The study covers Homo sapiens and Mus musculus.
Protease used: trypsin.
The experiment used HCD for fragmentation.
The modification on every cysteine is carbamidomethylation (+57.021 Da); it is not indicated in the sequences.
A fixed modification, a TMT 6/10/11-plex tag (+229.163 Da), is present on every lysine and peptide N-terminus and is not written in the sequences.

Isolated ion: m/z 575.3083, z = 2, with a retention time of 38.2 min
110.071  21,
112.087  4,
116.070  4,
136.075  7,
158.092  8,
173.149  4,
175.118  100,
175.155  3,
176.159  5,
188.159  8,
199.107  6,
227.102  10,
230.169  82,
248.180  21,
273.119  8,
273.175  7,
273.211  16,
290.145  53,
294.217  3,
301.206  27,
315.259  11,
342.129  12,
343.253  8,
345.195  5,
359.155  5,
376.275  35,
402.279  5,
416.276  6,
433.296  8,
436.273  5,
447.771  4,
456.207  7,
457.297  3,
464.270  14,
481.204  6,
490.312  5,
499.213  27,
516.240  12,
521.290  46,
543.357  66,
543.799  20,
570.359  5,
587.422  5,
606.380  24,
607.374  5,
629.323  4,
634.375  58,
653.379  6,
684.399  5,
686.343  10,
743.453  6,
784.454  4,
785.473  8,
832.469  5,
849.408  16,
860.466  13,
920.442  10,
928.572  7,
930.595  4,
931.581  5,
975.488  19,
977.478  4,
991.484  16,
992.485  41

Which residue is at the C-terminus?
R, that is, arginine.

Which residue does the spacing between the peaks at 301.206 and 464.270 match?
A residue mass of 163.063, that of tyrosine (Y), matches the observed gap of 163.064.

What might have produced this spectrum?
AYGLPEDR (99%)

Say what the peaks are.
175.118 -> y(1); 230.169 -> intact tag; 634.375 -> b(4); 290.145 -> y(2); 521.290 -> b(3); 499.213 -> y(4)-17; 301.206 -> b(1); 606.380 -> a(4); 975.488 -> b(7); 849.408 -> y(7); 273.211 -> a(1); 464.270 -> b(2); 860.466 -> b(6); 516.240 -> y(4); 342.129 -> PED internal; 686.343 -> y(6); 227.102 -> PE internal; 273.119 -> y(2)-17; 158.092 -> y(1)-17; 136.075 -> Imm-Y; 199.107 -> PE-28 internal; 436.273 -> a(2); 832.469 -> a(6); 629.323 -> y(5); 112.087 -> Imm-R-17

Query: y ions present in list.
y1, y2, y4, y5, y6 and y7.